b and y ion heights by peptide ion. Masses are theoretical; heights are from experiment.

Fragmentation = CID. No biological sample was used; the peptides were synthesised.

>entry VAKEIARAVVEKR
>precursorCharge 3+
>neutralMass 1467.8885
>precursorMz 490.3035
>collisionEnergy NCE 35
152.111 [1] y2^2,
171.113 [46] b2,
175.119 [143] y1,
266.166 [12] y4^2,
271.171 [5] b5^2,
299.208 [37] b3,
303.214 [483] y2,
306.689 [2] b6^2,
351.219 [8] y6^2,
384.740 [52] b7^2,
420.259 [25] b8^2,
428.250 [585] b4,
429.269 [54] y7^2,
432.257 [65] y3,
464.788 [94] y8^2,
469.793 [63] b9^2,
519.327 [53] b10^2,
521.330 [359] y9^2,
531.325 [107] y4,
541.334 [34] b5,
583.848 [231] b11^2,
585.851 [999] y10^2,
612.372 [21] b6,
630.393 [31] y5,
647.896 [180] b12^2,
649.899 [889] y11^2,
685.417 [803] y12^2,
701.430 [47] y6,
768.473 [28] b7,
839.510 [14] b8,
928.569 [1] y8,
938.578 [22] b9,
1037.647 [17] b10,
1166.689 [18] b11
END

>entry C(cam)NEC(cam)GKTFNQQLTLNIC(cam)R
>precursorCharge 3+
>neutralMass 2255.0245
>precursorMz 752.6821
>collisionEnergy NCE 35
275.081 [74] b2,
281.642 [3] y4^2,
335.150 [158] y2,
338.184 [5] y5^2,
375.139 [4] b6^2,
388.708 [17] y6^2,
404.123 [118] b3,
445.250 [40] y7^2,
448.234 [115] y3,
499.197 [25] b8^2,
509.279 [56] y8^2,
556.218 [71] b9^2,
562.277 [455] y4,
564.154 [174] b4,
573.308 [43] y9^2,
620.248 [224] b10^2,
621.176 [87] b5,
630.330 [80] y10^2,
675.361 [582] y5,
684.277 [389] b11^2,
740.819 [297] b12^2,
776.408 [999] y6,
791.343 [159] b13^2,
818.435 [57] y13^2,
846.946 [120] y14^2,
847.885 [178] b14^2,
850.318 [66] b7,
889.492 [534] y7,
904.906 [51] b15^2,
926.961 [307] y15^2,
961.448 [187] b16^2,
991.483 [357] y16^2,
997.387 [99] b8,
1017.551 [189] y8,
1041.464 [71] b17^2,
1048.504 [39] y17^2,
1111.430 [68] b9,
1145.609 [54] y9,
1239.488 [72] b10,
1259.652 [21] y10,
1367.547 [10] b11,
1406.721 [11] y11,
1480.631 [5] b12,
1507.769 [1] y12
END

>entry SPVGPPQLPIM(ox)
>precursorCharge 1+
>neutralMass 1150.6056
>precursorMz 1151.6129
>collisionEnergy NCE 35
376.190 [74] y3,
438.235 [6] b5,
489.274 [39] y4,
535.287 [5] b6,
617.333 [11] y5,
663.346 [125] b7,
714.385 [54] y6,
776.430 [999] b8,
811.438 [487] y7,
868.460 [464] y8,
873.483 [54] b9,
967.528 [113] y9,
986.567 [497] b10,
1064.581 [32] y10
END